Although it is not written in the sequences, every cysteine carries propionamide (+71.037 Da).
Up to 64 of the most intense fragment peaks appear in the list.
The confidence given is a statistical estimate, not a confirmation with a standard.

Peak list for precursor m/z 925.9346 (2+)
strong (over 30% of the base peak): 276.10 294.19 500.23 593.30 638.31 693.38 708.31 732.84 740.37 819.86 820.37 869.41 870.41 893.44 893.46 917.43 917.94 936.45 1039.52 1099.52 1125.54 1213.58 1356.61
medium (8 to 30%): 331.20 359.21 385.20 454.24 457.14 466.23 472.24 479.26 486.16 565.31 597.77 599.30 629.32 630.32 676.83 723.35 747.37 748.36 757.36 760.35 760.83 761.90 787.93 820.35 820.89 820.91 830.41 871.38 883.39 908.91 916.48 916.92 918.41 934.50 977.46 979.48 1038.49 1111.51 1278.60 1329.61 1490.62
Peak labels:
ion	m/z
y_4	479.26
y_5	593.30
y_6	740.37
y_7	869.41
y_9	1039.52
y_12^2+	732.84
y_13^2+	819.86
b_5	638.31
b_7	883.39
b_9	1111.51
b_12^2+	760.35
y_6-17	723.35
prec-18^2+	916.92
prec-17^2+	917.43
y_13^2+ isotope	820.37
prec-17^2+ isotope	917.94
Suggested sequence: VLCHNCAVEFNFGQK (0.99)
Modifications: only the fixed ones | Share of listed intensity explained: 33% | Protein match: Heterogeneous nuclear ribonucleoprotein U (HNRNPU, Q00839) | Residues: 448-462 | Taxon: Homo sapiens | Cleavage: one end was not made by the enzyme | Residues the ladder does not order: V1-L2, H4-N5, G13-K15

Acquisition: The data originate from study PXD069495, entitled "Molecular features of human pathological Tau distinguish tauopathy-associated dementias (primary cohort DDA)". Biological source: Homo sapiens. Conditions of this sample: material: cerebral cortex; clinical group: Alzheimer disease; extract: sarkosyl-insoluble fraction. Enzyme used for proteolysis: trypsin. Measurements were performed with timsTOF Pro as the instrument.